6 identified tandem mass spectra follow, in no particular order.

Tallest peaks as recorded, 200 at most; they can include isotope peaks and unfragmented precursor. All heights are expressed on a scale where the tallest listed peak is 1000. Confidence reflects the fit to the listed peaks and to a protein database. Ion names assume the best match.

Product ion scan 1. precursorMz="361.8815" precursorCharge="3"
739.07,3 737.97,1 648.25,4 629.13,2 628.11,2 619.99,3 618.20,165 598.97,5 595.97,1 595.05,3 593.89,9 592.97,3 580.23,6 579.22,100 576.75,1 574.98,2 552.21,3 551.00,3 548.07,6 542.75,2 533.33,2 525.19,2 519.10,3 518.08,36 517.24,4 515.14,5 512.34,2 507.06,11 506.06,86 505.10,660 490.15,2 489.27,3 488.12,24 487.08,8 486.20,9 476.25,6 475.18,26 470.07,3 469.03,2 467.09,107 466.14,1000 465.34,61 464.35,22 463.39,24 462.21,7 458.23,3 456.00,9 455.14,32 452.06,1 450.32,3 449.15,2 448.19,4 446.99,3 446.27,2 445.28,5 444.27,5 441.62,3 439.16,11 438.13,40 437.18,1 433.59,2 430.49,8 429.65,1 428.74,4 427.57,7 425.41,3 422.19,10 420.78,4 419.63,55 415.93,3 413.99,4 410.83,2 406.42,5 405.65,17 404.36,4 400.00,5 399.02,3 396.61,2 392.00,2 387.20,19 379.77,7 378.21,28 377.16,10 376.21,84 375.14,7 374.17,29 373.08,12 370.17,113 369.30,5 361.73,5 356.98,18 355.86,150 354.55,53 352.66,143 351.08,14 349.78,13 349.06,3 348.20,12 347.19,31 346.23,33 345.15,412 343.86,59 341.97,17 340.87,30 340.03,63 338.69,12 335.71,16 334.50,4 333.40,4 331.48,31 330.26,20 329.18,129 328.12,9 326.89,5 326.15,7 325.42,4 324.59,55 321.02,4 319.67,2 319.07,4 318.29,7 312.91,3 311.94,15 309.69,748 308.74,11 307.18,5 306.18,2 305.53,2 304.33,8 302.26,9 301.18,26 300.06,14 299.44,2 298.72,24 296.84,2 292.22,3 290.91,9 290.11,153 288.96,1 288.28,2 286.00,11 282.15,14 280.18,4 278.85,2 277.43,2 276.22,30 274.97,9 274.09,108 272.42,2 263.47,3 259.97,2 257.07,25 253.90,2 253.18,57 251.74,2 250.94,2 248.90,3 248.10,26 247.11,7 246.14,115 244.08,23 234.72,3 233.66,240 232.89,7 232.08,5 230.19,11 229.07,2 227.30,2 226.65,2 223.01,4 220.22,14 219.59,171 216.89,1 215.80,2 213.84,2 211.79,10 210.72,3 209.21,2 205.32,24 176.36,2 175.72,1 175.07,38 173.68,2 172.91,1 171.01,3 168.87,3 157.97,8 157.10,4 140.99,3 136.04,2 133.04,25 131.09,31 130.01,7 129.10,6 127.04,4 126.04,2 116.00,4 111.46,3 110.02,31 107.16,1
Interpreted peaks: y1 at 175.07; y2 at 246.14; y3 at 345.15; y4 at 505.10; y4++ at 253.18; y5 at 618.20; y5++ at 309.69; y6++ at 378.21; b1 at 329.18; b2 at 466.14; b2++ at 233.66; b3 at 579.22; b3++ at 290.11; b4++ at 370.17; b5++ at 419.63; b6++ at 455.14; y4-NH3 at 488.12; a2 at 438.13; prec-H2O+++ at 355.86; immonium H at 110.02; b2 iso1 at 467.09; y4-NH3 iso1 at 489.27; y4 iso1 at 506.06; b3 iso1 at 580.23
Putative peptide: [+229.1629]-VHLC[+57.0215]VAR (99%)
Calculated mass: 1082.6222 Da
Species: Mus musculus

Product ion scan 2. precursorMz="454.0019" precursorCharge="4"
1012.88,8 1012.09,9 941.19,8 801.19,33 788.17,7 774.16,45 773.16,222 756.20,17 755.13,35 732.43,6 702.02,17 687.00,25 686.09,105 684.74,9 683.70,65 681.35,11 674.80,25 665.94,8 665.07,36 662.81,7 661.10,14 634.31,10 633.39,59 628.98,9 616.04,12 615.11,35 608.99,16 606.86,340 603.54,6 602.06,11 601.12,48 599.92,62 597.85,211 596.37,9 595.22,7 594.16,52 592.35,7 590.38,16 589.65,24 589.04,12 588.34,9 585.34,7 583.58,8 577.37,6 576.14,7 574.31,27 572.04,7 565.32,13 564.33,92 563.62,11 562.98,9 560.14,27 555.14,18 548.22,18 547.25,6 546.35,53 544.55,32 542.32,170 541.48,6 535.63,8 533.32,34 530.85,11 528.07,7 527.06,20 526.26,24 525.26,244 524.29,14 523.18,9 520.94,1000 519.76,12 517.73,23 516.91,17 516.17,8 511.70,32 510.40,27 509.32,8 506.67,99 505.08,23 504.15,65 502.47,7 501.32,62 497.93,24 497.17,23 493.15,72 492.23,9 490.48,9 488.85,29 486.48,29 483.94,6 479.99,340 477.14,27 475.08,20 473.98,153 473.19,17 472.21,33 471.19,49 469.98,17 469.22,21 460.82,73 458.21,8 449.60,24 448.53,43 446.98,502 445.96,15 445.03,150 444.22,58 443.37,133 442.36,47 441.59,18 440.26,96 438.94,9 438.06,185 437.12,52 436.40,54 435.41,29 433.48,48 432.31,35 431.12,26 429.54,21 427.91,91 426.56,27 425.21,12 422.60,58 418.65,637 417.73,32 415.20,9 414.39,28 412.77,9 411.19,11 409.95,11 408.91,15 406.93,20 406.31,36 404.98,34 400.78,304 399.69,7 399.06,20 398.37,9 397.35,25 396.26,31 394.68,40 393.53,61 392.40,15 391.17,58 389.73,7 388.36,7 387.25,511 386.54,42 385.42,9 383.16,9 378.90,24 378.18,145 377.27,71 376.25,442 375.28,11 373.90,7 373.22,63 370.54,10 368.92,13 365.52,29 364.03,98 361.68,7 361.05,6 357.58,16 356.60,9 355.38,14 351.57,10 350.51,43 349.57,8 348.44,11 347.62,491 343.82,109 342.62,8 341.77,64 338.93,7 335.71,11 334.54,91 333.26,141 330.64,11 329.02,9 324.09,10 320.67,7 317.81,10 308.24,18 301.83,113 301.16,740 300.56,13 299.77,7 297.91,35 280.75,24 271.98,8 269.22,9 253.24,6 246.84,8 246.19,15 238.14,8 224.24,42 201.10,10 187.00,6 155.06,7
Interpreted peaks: y1 at 376.25; y2 at 446.98; y3 at 504.15; y6 at 801.19; y9++ at 520.94; y10++ at 564.33; b4 at 615.11; b5 at 686.09; b6 at 773.16; b6++ at 387.25; b9++ at 506.67; b10++ at 542.32; b11++ at 606.86; b11-H2O++ at 597.85; a1 or y4++ at 301.16; y1 iso1 at 377.27; y3 iso1 at 505.08; b4 iso1 at 616.04; b5 iso1 at 687.00; b6 iso1 at 774.16
Putative peptide: [+229.1629]-VNGDASPAAAEPGAK[+229.1629] (99%)
Calculated mass: 1811.9783 Da
Species: Mus musculus

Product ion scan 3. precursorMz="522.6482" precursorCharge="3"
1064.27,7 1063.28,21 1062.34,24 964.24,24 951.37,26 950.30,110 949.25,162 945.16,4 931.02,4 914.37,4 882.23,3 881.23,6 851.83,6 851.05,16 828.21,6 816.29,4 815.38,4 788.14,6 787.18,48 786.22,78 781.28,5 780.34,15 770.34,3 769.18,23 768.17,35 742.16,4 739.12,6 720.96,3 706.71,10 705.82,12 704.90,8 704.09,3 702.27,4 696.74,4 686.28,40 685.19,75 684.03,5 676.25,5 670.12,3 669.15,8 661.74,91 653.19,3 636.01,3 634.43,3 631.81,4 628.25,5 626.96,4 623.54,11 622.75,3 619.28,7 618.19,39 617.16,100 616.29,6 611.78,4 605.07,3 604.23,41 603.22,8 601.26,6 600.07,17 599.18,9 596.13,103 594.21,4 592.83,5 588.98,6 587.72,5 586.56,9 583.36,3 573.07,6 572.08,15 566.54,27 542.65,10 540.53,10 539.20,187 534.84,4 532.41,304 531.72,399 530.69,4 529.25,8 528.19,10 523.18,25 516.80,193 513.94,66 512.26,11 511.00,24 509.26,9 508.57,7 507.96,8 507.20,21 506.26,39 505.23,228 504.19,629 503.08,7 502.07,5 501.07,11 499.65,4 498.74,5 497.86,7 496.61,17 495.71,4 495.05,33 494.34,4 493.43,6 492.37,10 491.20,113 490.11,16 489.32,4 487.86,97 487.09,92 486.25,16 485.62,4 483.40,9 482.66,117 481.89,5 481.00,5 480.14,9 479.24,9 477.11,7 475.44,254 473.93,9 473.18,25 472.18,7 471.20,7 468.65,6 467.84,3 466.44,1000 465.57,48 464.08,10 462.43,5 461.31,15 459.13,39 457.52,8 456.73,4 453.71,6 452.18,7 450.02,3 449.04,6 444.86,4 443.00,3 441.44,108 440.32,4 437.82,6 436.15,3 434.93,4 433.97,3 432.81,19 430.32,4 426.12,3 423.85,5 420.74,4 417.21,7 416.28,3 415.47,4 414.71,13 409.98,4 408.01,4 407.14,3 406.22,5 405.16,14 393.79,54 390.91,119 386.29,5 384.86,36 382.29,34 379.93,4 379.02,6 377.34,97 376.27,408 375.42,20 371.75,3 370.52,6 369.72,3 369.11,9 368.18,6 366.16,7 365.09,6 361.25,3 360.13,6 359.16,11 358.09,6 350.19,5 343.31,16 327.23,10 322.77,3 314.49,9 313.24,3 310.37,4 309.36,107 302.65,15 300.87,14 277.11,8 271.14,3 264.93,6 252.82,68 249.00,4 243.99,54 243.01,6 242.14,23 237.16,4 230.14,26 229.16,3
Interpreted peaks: y1 at 376.27; y2 at 504.19; y3 at 617.16; y3++ at 309.36; y4++ at 390.91; y5++ at 441.44; b2 at 459.13; b4 at 685.19; b5 at 786.22; b5++ at 393.79; b6 at 949.25; b6++ at 475.44; b7 at 1062.34; b7++ at 531.72; b8++ at 596.13; y2-NH3 at 487.09; b6-H2O++ at 466.44; prec-H2O+++ at 516.80; y1 iso1 at 377.34; y2 iso1 at 505.23; y3 iso1 at 618.19; b4 iso1 at 686.28; b5 iso1 at 787.18; b6 iso1 at 950.30
Putative peptide: [+229.1629]-NDLITYLQK[+229.1629] (99%)
Calculated mass: 1564.9230 Da
Species: Mus musculus

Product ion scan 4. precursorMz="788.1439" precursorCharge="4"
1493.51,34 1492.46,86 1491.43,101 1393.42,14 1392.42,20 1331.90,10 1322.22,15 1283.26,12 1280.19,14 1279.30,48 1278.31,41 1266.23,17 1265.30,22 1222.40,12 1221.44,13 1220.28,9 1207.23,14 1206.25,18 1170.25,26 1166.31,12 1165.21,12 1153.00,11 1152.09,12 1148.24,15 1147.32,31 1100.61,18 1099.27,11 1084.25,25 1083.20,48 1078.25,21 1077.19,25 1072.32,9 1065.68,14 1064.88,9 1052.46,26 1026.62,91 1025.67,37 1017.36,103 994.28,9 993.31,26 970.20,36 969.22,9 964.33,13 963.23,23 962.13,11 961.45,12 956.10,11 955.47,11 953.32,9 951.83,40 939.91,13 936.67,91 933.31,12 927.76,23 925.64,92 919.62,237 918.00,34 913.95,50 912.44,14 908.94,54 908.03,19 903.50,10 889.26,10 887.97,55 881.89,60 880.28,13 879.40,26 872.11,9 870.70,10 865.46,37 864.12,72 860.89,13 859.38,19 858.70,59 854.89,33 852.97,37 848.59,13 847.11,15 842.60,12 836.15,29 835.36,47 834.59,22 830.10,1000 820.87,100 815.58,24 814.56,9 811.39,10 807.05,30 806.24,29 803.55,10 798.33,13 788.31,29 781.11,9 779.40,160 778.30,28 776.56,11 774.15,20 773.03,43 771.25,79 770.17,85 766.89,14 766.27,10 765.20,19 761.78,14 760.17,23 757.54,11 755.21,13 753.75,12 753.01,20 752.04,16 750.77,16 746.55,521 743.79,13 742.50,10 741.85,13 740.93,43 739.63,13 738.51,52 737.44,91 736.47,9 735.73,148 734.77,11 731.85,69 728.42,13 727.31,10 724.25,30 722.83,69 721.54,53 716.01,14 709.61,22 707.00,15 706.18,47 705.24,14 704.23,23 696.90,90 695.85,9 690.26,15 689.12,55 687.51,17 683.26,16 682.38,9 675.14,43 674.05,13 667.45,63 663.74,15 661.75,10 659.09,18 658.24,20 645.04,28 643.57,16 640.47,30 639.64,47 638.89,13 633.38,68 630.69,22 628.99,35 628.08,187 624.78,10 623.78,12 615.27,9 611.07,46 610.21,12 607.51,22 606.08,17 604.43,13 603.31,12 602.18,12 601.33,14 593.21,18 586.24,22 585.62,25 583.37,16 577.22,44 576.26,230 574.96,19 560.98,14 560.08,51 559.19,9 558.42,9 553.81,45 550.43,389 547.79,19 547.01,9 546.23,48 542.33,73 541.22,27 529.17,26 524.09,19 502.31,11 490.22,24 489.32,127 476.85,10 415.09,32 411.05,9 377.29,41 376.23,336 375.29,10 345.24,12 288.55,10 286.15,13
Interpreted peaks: y1 at 376.23; y2 at 489.32; y3 at 576.26; y8++ at 550.43; y13++ at 830.10; y14++ at 879.40; y15++ at 936.67; b4 at 415.09; b5 at 529.17; b6 at 628.08; b9 at 1052.46; b12 at 1392.42; b12++ at 696.90; b13 at 1491.43; b13++ at 746.55; y13-H2O++ at 820.87; b7-H2O at 770.17; b13-H2O++ at 737.44; b18-H2O++ or b18-NH3++ at 1017.36; y1 iso1 at 377.29; y2 iso1 at 490.22; y3 iso1 at 577.22; b6 iso1 at 628.99; b12 iso1 at 1393.42; b13 iso1 at 1492.46
Putative peptide: [+42.0106]-TAAENVC[+57.0215]YTLINVPMDSEPPSEISLK[+229.1629] (99%)
Calculated mass: 3148.5511 Da
Species: Mus musculus

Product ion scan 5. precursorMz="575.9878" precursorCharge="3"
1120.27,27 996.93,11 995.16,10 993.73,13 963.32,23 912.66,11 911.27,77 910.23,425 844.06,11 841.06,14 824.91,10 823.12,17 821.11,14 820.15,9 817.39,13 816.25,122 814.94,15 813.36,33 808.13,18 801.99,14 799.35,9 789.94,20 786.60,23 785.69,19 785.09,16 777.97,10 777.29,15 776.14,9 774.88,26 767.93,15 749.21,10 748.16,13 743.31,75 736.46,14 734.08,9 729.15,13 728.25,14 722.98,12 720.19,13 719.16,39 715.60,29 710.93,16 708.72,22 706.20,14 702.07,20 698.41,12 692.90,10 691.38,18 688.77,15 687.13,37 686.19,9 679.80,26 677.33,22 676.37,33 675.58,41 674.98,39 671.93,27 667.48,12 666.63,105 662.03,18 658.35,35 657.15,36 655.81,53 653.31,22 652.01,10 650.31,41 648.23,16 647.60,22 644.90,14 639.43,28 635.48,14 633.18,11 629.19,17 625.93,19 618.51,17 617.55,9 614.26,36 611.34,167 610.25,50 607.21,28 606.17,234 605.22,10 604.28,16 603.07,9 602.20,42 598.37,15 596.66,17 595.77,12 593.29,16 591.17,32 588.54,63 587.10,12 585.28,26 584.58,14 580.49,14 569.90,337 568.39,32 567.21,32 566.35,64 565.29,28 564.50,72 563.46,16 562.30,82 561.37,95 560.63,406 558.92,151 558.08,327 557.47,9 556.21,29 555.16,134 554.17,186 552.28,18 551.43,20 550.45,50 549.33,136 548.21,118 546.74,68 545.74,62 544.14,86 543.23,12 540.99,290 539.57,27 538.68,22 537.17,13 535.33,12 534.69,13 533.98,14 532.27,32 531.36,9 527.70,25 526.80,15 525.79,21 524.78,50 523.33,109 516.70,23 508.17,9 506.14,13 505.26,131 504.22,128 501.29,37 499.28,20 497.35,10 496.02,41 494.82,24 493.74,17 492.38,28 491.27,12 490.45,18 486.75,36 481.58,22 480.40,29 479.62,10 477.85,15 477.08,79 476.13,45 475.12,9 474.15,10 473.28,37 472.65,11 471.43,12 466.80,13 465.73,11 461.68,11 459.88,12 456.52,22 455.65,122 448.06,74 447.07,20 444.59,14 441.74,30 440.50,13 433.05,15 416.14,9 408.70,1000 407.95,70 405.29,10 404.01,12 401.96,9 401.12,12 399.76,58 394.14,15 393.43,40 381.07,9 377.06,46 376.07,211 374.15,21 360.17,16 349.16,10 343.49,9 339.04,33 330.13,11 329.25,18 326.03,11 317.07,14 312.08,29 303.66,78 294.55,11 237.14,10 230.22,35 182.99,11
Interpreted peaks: y1 at 376.07; y2 at 505.26; y3 at 606.17; y5 at 816.25; y5++ at 408.70; b3 at 650.31; b5 at 910.23; b5++ at 455.65; b6++ at 504.22; b7 at 1120.27; b7++ at 560.63; b8++ at 611.34; b9-H2O++ at 666.63; prec-H2O+++ at 569.90; y1 iso1 at 377.06; y2 iso1 at 506.14; y3 iso1 at 607.21; y5 iso1 at 817.39; b5 iso1 at 911.27
Putative peptide: [+229.1629]-QYEPYPITEK[+229.1629] (98%)
Calculated mass: 1724.9391 Da
Species: Mus musculus

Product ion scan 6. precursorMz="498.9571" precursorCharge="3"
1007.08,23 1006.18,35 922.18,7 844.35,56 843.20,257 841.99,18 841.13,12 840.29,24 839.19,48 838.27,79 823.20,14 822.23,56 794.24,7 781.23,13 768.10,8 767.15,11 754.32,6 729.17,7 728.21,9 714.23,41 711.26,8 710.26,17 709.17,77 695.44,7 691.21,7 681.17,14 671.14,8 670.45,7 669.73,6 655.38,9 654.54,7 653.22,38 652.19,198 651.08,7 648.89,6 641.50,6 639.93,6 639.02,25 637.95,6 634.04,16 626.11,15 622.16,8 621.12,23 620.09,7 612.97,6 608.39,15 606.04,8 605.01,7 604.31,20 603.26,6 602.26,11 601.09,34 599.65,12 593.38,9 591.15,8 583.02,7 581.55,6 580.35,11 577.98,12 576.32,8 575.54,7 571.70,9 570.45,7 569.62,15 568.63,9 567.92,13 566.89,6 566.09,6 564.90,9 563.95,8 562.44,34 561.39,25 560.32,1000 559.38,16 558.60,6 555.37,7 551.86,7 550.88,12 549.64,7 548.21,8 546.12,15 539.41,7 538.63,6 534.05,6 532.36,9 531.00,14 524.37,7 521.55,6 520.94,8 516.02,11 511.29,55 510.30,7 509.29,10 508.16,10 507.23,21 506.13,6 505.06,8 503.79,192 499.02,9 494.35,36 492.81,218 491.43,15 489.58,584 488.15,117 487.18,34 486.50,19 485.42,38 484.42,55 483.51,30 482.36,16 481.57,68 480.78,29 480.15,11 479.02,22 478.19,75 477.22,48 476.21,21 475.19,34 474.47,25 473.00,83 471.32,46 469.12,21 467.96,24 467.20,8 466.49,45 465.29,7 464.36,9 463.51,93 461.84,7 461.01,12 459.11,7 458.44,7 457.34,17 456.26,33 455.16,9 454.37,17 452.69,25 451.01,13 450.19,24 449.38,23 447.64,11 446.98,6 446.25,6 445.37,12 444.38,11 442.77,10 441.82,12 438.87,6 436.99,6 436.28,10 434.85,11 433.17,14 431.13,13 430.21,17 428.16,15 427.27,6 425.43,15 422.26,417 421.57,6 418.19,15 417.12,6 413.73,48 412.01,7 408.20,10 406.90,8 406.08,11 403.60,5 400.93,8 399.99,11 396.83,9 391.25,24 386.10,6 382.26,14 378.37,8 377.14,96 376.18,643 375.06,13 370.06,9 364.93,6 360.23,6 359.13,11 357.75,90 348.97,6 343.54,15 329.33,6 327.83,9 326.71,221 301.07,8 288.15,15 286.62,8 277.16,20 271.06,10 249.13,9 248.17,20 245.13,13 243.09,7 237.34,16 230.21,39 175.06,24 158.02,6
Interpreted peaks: y1 at 376.18; y2 at 489.58; y3 at 652.19; y3++ at 326.71; y4++ at 391.25; b3 at 487.18; b4 at 601.09; b5 at 714.23; b5++ at 357.75; b6 at 843.20; b6++ at 422.26; b7++ at 503.79; b8++ at 560.32; prec-H2O+++ at 492.81; y1 iso1 at 377.14; b4 iso1 at 602.26; y3 iso1 at 653.22; b6 iso1 at 844.35
Putative peptide: [+229.1629]-EGANLEYLK[+229.1629] (95%)
Calculated mass: 1493.8495 Da
Species: Mus musculus

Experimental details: The sample derives from Mus musculus. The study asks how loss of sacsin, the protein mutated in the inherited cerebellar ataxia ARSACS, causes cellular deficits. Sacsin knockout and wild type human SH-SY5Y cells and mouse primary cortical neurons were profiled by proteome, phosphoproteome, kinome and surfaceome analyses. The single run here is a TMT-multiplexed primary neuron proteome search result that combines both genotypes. Peptides were produced with trypsin as the protease. Ions fragmented via CID. MS2 resolution: low (0.5 m/z tolerance).